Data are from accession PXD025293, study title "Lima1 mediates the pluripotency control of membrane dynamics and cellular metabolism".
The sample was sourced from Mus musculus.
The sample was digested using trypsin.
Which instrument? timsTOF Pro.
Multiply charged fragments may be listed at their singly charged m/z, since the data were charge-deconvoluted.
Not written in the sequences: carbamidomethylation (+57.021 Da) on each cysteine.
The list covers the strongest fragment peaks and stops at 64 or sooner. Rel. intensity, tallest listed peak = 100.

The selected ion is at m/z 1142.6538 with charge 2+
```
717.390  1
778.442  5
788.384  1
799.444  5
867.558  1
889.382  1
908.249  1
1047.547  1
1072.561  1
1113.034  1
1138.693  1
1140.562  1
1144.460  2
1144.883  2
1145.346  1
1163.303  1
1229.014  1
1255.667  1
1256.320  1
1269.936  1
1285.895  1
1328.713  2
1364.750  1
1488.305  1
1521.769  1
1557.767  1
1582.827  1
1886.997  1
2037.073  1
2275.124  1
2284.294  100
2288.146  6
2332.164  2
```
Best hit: HVSILDLPGDVLIIPQATLGGR (0.60)
Neutral mass: 2283.293 Da
Peak annotations:
ion	m/z
p	2284.294
y8	799.444
b7	778.442
y11	1138.693
b10	1047.547